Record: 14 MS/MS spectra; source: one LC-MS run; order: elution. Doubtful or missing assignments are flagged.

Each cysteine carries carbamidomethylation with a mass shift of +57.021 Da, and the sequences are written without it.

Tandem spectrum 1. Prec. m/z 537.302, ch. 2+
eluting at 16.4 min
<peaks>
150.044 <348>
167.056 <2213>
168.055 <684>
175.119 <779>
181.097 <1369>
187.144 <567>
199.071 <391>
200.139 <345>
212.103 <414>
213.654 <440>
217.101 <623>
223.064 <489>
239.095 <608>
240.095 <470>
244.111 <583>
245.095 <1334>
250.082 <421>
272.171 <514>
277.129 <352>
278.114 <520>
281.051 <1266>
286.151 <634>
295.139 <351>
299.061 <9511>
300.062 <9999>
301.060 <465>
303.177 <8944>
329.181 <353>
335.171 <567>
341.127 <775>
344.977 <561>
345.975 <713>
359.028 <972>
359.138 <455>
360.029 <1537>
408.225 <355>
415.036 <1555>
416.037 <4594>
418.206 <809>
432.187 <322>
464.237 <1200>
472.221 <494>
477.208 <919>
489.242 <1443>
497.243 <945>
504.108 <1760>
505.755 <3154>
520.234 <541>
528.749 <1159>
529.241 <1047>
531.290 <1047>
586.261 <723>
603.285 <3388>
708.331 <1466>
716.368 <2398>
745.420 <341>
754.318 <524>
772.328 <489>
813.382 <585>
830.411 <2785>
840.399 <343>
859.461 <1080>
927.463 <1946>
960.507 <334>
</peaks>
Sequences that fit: {"LTNK(hib)SATPR": "40%"}
Peak annotations:
y7: 859.461
y5: 531.290
y1: 175.119
a2: 187.144
y2: 272.171
b3: 329.181
y6: 745.420
y8: 960.507

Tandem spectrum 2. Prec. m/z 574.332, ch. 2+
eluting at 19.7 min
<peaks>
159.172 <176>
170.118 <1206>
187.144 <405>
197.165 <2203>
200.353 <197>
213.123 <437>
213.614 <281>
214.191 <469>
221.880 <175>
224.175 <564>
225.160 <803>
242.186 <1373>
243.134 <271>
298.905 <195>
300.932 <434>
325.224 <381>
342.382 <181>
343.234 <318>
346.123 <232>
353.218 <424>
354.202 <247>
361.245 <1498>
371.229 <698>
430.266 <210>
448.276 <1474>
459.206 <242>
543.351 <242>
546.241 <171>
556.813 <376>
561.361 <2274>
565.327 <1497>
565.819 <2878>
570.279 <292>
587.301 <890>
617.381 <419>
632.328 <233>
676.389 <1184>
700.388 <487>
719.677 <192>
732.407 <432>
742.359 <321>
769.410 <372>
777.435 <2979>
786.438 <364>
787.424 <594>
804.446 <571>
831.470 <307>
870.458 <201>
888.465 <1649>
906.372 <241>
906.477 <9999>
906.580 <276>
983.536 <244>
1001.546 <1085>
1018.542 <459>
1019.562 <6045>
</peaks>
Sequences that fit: {"KIETDLSK(hib)K": "90%"}
Modifications: hydroxyisobutyrylation on K8
Residues the ladder does not order: none
Peak annotations:
y7: 906.477
y8: 1019.562
y6: 777.435
p-NH3++: 565.819
y4: 561.361
y7-H2O: 888.465
y2: 361.245
p-H2O++: 565.327
y3: 448.276
b2: 242.186
y5: 676.389
b8: 1001.546
b5: 587.301
b2-NH3: 225.160
b3: 371.229
b7: 787.424
b2-H2O: 224.175
b6: 700.388
a2: 214.191
b3-H2O: 353.218
b7-H2O: 769.410
a3: 343.234
b5-NH3: 570.279
IE internal: 243.134
b3-NH3: 354.202
b8-H2O: 983.536
IETD internal: 459.206
y4-H2O: 543.351
ETD internal: 346.123
y3-H2O: 430.266

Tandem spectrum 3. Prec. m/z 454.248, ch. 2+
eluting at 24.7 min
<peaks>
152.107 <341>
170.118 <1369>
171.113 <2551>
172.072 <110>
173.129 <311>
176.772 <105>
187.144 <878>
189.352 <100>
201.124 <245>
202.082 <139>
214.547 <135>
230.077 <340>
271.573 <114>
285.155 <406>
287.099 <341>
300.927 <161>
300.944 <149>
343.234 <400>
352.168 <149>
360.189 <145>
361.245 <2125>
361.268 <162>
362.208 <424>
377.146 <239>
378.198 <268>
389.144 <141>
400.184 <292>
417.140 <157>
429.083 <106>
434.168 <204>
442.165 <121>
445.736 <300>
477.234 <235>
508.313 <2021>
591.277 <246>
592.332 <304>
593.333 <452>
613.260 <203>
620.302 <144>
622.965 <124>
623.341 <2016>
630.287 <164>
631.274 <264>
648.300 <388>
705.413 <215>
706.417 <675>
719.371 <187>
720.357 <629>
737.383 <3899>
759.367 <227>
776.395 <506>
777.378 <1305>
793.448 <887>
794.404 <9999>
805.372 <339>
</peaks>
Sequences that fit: {"LGNDFK(hib)K": "80%", "LGNDFKK(hib)": "10%"}
The fragments leave the site open.
Peak annotations for the leading candidate:
y6: 794.404
y5: 737.383
b2: 171.113
y2: 361.245
y3: 508.313
y4: 623.341
y6-NH3: 777.378
y5-NH3: 720.357
y6-H2O: 776.395
FK(hib) internal: 362.208
b3: 285.155
y2-H2O: 343.234
GND internal: 287.099
ND internal: 230.077
p-NH3++: 445.736
b4: 400.184
NDFK(hib) internal: 591.277
NDF internal: 377.146
DFK(hib) internal: 477.234
GNDF internal: 434.168
y5-H2O: 719.371
y5-H2O++: 360.189
ND-CO internal: 202.082
GN internal: 172.072

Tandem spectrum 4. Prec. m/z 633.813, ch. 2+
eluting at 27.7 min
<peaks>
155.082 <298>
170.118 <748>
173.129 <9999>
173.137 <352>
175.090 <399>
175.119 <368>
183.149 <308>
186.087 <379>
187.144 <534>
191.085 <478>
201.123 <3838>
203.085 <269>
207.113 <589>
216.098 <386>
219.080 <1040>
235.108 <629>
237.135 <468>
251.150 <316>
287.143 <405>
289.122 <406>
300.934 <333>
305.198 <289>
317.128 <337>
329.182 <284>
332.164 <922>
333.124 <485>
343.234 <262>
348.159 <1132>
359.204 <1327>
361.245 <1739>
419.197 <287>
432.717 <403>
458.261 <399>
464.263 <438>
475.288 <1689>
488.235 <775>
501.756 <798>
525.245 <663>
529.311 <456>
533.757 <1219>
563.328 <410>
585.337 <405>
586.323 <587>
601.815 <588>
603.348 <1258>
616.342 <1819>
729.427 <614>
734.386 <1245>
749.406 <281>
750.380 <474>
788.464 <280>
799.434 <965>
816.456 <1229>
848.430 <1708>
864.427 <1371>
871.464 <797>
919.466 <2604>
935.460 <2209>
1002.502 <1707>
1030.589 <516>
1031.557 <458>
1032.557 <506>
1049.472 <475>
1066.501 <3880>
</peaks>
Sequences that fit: {"SIM(ox)ANMQNK(hib)K": "55%", "SIM(ox)ANMQNKK(hib)": "25%", "SIMANM(ox)QNK(hib)K": "10%"}
The fragments leave the site open.
Peak annotations for the leading candidate:
a2: 173.129
y8: 1066.501
b2: 201.123
y7: 919.466
y2: 361.245
y6: 848.430
y8-CH4SO: 1002.502
y3: 475.288
y4: 603.348
y5: 734.386
y8++: 533.757
b3: 348.159
M(ox)A internal: 219.080
IM(ox)A internal: 332.164
y8-CH4SO++: 501.756
y8-NH3++: 525.245
p-CH4SO++: 601.815
y4-NH3: 586.323
M(ox)AN internal: 333.124
M(ox)A-CO internal: 191.085
y8-NH3: 1049.472
y4-H2O: 585.337
y3-NH3: 458.261
AN internal: 186.087
ANM internal: 317.128
b4: 419.197
NK(hib) internal: 329.182
y2-H2O: 343.234

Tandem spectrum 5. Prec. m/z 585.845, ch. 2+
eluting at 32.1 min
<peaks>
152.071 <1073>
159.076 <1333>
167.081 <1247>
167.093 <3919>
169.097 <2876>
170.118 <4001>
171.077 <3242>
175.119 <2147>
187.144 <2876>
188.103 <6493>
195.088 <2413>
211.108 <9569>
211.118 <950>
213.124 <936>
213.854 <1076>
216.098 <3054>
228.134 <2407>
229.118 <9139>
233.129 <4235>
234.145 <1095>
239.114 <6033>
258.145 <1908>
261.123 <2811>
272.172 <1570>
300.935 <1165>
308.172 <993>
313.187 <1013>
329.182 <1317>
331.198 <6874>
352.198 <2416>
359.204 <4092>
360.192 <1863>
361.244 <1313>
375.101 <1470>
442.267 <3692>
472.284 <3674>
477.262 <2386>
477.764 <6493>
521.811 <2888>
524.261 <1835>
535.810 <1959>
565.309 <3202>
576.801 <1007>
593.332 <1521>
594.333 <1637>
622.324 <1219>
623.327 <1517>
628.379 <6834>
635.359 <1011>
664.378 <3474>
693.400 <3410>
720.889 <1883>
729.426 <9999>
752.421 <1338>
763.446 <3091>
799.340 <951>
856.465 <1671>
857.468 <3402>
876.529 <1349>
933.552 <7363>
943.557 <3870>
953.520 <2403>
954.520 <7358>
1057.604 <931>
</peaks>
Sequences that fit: {"LNK(hib)TGVISPR": "90%"}
Modifications: hydroxyisobutyrylation on K3
Residues the ladder does not order: G5-V6
Peak annotations:
y7: 729.426
b2-NH3: 211.108
y6: 628.379
y3: 359.204
y8: 943.557
b3: 442.267
y4: 472.284
b2: 228.134
y1: 175.119
TGV internal: 258.145
y2: 272.172
y9: 1057.604

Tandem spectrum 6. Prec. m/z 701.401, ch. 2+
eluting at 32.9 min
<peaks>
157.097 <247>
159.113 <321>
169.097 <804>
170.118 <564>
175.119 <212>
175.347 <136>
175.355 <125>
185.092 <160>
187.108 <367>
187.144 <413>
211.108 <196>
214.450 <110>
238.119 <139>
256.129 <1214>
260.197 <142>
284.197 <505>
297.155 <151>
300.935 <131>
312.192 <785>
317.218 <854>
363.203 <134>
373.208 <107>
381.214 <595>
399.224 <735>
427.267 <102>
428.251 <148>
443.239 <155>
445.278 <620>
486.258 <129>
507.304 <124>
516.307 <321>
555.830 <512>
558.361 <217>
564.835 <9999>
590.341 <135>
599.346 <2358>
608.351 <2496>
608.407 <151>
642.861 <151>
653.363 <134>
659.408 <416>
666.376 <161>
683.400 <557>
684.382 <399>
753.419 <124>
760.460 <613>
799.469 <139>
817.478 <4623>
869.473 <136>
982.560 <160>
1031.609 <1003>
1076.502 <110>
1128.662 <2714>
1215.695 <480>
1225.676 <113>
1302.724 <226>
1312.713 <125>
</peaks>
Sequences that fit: {"VSSPK(hib)GTTIQGLK": "90%"}
Modifications: hydroxyisobutyrylation on K5
Residues the ladder does not order: L12-K13
Peak annotations:
y10++: 564.835
y8: 817.478
y10: 1128.662
y11++: 608.351
y11-H2O++: 599.346
b3-H2O: 256.129
y9: 1031.609
y3: 317.218
b2-H2O: 169.097
PK(hib) internal: 312.192
SPK(hib) internal: 399.224
y4: 445.278
y7: 760.460
SPK(hib)-H2O internal: 381.214
y10-H2O++: 555.830
PK(hib)-CO internal: 284.197
y11: 1215.695
y6: 659.408
b2: 187.108
y9++: 516.307
a2: 159.113
SP-CO internal: 157.097
y12: 1302.724
y5: 558.361
SP internal: 185.092
y12-H2O++: 642.861
y4-NH3: 428.251
y2: 260.197
y8-H2O: 799.469
SSPK(hib) internal: 486.258
y9-H2O++: 507.304
K(hib)GT internal: 373.208
y4-H2O: 427.267

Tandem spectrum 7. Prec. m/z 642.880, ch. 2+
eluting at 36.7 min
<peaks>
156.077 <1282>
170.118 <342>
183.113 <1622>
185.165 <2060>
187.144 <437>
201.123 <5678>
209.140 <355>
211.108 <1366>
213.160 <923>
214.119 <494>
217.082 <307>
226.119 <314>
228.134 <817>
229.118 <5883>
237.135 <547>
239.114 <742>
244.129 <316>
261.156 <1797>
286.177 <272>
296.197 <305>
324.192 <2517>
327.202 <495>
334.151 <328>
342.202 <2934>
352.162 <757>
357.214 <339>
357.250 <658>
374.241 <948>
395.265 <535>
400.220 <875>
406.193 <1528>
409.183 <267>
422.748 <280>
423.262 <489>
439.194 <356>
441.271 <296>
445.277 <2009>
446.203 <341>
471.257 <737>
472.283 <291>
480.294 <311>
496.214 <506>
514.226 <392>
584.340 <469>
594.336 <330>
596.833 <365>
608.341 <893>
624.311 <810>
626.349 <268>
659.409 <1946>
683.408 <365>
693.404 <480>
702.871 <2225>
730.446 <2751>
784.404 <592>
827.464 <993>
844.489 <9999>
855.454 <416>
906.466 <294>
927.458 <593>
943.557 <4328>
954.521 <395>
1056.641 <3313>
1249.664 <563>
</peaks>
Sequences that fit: {"EVLVNAK(hib)ALNK": "90%"}
Modifications: hydroxyisobutyrylation on K7
Residues the ladder does not order: E1-V2, N10-K11
Peak annotations:
y7: 844.489
b2: 229.118
a2: 201.123
y8: 943.557
y9: 1056.641
b3: 342.202
y6: 730.446
b3-H2O: 324.192
VL-CO internal: 185.165
y4: 445.277
y5: 659.409
y2: 261.156
b2-H2O: 211.108
y7-NH3: 827.464
y3: 374.241
VL internal: 213.160
b6-H2O: 608.341
NAK(hib) internal: 400.220
LN internal: 228.134
NAK(hib)A internal: 471.257
LVN internal: 327.202
VN internal: 214.119
b4-H2O: 423.262
y3-NH3: 357.214
y2-NH3: 244.129
b4: 441.271
y8++: 472.283
y7++: 422.748
AK(hib) internal: 286.177
b6: 626.349

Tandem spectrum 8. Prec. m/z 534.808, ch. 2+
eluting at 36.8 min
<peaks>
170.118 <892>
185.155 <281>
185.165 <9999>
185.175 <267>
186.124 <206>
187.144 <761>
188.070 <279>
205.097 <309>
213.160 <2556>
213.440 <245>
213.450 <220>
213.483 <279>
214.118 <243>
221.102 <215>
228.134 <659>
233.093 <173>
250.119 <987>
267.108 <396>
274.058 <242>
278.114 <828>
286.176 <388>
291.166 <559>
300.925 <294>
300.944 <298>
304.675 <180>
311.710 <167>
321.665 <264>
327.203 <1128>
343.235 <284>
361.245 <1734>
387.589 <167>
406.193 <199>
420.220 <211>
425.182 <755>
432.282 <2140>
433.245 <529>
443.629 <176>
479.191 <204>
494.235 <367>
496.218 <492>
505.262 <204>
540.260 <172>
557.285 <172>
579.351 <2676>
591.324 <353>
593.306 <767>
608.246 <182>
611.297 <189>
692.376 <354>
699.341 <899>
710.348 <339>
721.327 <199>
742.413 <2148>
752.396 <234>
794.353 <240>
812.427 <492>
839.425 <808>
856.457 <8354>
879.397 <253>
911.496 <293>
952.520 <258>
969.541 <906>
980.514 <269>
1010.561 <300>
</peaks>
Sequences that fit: {"VINYFAK(hib)K": "85%"}
Modifications: hydroxyisobutyrylation on K7
Residues the ladder does not order: K7-K8
Peak annotations:
a2: 185.165
y6: 856.457
y4: 579.351
b2: 213.160
y5: 742.413
y3: 432.282
y2: 361.245
b3: 327.203
NY-CO internal: 250.119
y7: 969.541
NY internal: 278.114
y6-NH3: 839.425
NYF internal: 425.182
IN internal: 228.134
FAK(hib) internal: 433.245
NYFA internal: 496.218
AK(hib) internal: 286.176
y2-H2O: 343.235
y7-NH3: 952.520
y6-NH3++: 420.220

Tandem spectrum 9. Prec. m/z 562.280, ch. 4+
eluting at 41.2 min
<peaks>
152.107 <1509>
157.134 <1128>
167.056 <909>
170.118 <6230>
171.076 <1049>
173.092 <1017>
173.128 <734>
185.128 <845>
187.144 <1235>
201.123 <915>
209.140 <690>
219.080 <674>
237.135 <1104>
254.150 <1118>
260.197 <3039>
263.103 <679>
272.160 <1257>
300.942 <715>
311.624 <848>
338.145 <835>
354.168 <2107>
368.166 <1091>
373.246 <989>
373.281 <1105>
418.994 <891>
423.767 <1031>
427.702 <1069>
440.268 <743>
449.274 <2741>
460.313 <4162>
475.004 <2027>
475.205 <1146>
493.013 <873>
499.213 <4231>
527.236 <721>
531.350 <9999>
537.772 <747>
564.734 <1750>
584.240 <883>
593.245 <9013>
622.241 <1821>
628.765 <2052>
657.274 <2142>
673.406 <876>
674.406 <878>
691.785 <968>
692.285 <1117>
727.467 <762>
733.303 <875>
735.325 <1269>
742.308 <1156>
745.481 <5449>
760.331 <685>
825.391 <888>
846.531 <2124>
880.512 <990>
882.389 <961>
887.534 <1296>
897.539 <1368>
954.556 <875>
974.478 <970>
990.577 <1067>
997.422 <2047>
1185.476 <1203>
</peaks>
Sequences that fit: {"AEHHM(ox)IFDMGAGSTK(hib)ASILK": "90%"}
Modifications: oxidation on M5 and hydroxyisobutyrylation on K15
Residues the ladder does not order: A1-H3, L19-K20
Peak annotations:
y5: 531.350
b10++: 593.245
y6: 745.481
b8++: 499.213
y4: 460.313
y2: 260.197
b12++: 657.274
y7: 846.531
b11++: 628.765
b8: 997.422
b5: 622.241
b9++: 564.734
b6: 735.325
ASI internal: 272.160
y3++: 187.144
b10: 1185.476
b14-H2O++: 742.308
b4: 475.205
ASI-H2O internal: 254.150
b13-H2O++ M+1: 692.285
y3: 373.281
b6++: 368.166
y9: 990.577
y7++: 423.767
a2: 173.092
y6++: 373.246
b13-H2O++: 691.785
b7: 882.389
SI internal: 201.123
b10-H2O++: 584.240
b5++: 311.624
b3: 338.145
y6-H2O: 727.467
SI-CO internal: 173.128
FD internal: 263.103

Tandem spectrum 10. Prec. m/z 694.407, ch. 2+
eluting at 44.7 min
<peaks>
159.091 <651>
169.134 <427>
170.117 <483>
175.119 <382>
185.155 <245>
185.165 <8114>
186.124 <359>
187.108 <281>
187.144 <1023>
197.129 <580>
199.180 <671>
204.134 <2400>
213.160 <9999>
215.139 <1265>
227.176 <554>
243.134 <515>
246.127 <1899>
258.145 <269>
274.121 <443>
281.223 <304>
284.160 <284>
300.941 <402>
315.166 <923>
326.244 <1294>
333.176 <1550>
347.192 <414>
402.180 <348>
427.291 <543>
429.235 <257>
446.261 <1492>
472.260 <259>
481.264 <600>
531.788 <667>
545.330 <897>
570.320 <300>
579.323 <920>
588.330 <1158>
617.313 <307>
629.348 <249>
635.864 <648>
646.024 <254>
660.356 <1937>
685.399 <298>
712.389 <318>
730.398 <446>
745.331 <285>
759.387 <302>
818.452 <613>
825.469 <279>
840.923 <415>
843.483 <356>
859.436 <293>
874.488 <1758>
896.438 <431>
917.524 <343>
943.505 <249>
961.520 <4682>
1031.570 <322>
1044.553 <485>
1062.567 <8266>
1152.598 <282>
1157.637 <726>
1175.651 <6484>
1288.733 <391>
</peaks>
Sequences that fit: {"VLLTSK(hib)DVIEGK": "90%"}
Modifications: hydroxyisobutyrylation on K6
Residues the ladder does not order: G11-K12
Peak annotations:
b2: 213.160
y9: 1062.567
a2: 185.165
y10: 1175.651
y8: 961.520
y2: 204.134
y6: 660.356
y7: 874.488
y3: 333.176
y4: 446.261
b3: 326.244
LT internal: 215.139
y10++: 588.330
LT-CO internal: 187.144
y3-H2O: 315.166
y10-H2O++: 579.323
y5: 545.330
y10-H2O: 1157.637
LL-CO internal: 199.180
y9++: 531.788
y11-H2O++: 635.864
y8++: 481.264
LT-H2O internal: 197.129
LL internal: 227.176
b4: 427.291
IE internal: 243.134
y9-H2O: 1044.553
y11: 1288.733
y2-H2O: 186.124
b7: 843.483
p-H2O++: 685.399
y2-NH3: 187.108
b7-H2O: 825.469
y8-H2O++: 472.260
y4-NH3: 429.235
y8-H2O: 943.505

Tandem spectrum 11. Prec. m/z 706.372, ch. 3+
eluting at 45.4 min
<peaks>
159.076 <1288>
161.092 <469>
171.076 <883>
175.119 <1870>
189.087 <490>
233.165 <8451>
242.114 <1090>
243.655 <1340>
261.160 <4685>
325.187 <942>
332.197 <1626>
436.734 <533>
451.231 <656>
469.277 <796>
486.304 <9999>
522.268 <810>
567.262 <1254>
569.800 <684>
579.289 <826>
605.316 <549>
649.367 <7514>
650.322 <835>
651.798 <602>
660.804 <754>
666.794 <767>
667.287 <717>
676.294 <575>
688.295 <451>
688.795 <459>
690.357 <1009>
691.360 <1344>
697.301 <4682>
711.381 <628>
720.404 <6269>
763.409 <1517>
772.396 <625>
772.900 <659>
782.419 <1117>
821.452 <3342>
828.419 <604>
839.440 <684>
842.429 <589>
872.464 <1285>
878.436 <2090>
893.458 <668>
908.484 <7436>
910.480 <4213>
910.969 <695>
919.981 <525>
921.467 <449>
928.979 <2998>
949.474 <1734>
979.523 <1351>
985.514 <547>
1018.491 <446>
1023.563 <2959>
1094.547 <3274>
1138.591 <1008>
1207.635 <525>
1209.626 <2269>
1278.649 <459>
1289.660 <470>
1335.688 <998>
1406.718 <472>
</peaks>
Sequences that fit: {"FLALEHAGALDASTAYPK(hib)R": "90%"}
Modifications: hydroxyisobutyrylation on K18
Residues the ladder does not order: L4-E5, P17-K18
Peak annotations:
y3: 486.304
a2: 233.165
y4: 649.367
y7: 908.484
y5: 720.404
b2: 261.160
b9: 910.480
y6: 821.452
y9: 1094.547
y17++: 928.979
b10: 1023.563
b12: 1209.626
y1: 175.119
b3: 332.197
y8: 979.523
y3++: 243.655
AS internal: 159.076
b7: 782.419
b14-H2O++: 690.357
b11: 1138.591
y12: 1335.688
y4++: 325.187
ST-H2O internal: 171.076
y3-NH3: 469.277
b11++: 569.800
b8: 839.440
y16++: 893.458
y14++ M+1: 772.900
ALEH internal: 451.231
b6: 711.381
y14++: 772.396
b12++: 605.316
y18++: 985.514
y17-H2O++: 919.981
y10: 1207.635
ST internal: 189.087
y13: 1406.718
ST-CO internal: 161.092

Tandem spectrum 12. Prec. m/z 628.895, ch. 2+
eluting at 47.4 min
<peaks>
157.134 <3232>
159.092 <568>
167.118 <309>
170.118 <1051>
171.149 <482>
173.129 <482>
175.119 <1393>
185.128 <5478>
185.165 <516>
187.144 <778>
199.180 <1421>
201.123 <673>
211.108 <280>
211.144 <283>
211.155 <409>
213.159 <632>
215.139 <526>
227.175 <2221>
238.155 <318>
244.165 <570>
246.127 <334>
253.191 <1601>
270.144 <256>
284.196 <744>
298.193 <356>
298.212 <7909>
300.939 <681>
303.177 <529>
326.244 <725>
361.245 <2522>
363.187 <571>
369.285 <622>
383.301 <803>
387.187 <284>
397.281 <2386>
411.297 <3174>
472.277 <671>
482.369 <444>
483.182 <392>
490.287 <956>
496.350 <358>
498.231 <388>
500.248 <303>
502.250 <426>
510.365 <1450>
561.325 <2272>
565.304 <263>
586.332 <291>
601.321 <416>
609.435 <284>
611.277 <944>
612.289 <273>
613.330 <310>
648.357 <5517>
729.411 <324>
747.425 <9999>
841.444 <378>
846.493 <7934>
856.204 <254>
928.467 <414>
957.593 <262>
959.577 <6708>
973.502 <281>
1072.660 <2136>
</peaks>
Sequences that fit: {"ALILVVSAEK(hib)K": "55%", "ALILVVSAEKK(hib)": "35%"}
The fragments leave the site open.
Peak annotations for the leading candidate:
y6: 747.425
y7: 846.493
b3: 298.212
y8: 959.577
y5: 648.357
b2: 185.128
a2: 157.134
b4: 411.297
y2: 361.245
y4: 561.325
LI internal: 227.175
y9: 1072.660
b5: 510.365
LI-CO internal: 199.180
y3: 490.287
a4: 383.301
ILV internal: 326.244
y3-H2O: 472.277
LV internal: 213.159
LV-CO internal: 185.165
a5: 482.369
SAEK(hib) internal: 502.250
y6-H2O: 729.411
b2-H2O: 167.118
VSAE internal: 387.187
b6: 609.435

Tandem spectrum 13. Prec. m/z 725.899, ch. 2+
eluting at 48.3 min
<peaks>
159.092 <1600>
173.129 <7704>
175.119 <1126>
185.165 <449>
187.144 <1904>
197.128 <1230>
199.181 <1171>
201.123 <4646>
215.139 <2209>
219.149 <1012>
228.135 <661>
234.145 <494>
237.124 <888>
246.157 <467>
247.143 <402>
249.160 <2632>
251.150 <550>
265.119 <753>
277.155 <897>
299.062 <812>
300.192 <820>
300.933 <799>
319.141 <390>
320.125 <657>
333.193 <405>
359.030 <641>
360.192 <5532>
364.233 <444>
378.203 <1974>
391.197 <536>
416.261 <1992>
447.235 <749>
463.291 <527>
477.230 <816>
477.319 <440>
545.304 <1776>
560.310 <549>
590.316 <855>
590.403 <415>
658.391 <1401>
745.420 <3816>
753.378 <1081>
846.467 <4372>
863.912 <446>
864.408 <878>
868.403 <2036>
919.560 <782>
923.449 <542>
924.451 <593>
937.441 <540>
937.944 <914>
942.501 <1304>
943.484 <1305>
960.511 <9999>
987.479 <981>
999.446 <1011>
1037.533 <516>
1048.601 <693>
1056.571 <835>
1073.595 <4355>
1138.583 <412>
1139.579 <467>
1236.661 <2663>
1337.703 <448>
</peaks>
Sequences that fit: {"LTYLNTSIEGLAR": "99%"}
Modifications: none
Residues the ladder does not order: G10-L11
Peak annotations:
y9: 960.511
SI-CO internal: 173.129
b3-H2O: 360.192
SI internal: 201.123
y8: 846.467
y10: 1073.595
y7: 745.420
y11: 1236.661
YL-CO internal: 249.160
b2: 215.139
y4: 416.261
b3: 378.203
a2: 187.144
y5: 545.304
y6: 658.391
y9-NH3: 943.484
y9-H2O: 942.501
b2-H2O: 197.128
y1: 175.119
YL internal: 277.155
TY-CO internal: 237.124
y10-NH3: 1056.571
TY internal: 265.119
LN internal: 228.135
YLN internal: 391.197
y2: 246.157
y12: 1337.703

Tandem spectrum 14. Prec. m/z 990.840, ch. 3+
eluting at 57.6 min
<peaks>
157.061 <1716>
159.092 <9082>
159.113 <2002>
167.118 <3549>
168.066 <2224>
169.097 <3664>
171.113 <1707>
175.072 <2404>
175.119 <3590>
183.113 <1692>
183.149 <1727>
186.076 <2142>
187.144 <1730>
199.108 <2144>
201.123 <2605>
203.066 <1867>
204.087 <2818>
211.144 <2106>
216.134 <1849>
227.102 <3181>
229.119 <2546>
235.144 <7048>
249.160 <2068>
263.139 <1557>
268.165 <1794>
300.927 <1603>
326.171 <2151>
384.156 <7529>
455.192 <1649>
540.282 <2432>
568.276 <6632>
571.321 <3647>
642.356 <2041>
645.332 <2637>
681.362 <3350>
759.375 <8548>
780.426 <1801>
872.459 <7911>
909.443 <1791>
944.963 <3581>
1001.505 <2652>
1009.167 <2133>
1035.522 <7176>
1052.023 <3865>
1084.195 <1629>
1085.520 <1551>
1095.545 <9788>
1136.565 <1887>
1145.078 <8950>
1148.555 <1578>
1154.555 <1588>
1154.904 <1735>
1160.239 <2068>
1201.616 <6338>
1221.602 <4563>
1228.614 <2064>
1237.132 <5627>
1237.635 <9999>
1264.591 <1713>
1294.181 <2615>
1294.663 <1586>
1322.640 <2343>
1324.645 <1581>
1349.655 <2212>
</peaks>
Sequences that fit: {"GYYIAIVSTIAETDSNHHLELAPGLER via the M+1 peak": "90%"}
Modifications: none
Residues the ladder does not order: G1-Y3, E12-L21, P23-E26
Peak annotations:
y23++ M+1: 1237.635
y20++: 1095.545
y21++: 1145.078
b3: 384.156
b5: 568.276
y22++: 1201.616
y23++: 1237.132
y19++: 1052.023
y5: 571.321
y1: 175.119
y17++: 944.963
b6: 681.362
y18++: 1001.505
a5: 540.282
y23-NH3++: 1228.614
y6: 642.356
y21-NH3++: 1136.565
b7: 780.426
PGL internal: 268.165
y16++: 909.443

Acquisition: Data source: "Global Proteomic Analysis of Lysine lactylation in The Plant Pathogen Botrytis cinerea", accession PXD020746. Mycelia grown in YEPD, lysed in urea buffer, TCA/acetone precipitated, trypsin digested, high-pH reverse-phase fractionated, anti-lactyllysine immunoaffinity enriched; nanoLC C18 reversed-phase, Q Exactive Orbitrap data-dependent MS/MS. Conditions of this sample: organism: Botrytis cinerea; strain: B05.10; material: mycelium; genotype: wild type; medium: YEPD; extract: anti-lactyllysine enriched tryptic peptides. Enzymatic digestion was performed using trypsin. Fragmentation: HCD; instrument: Q Exactive HF.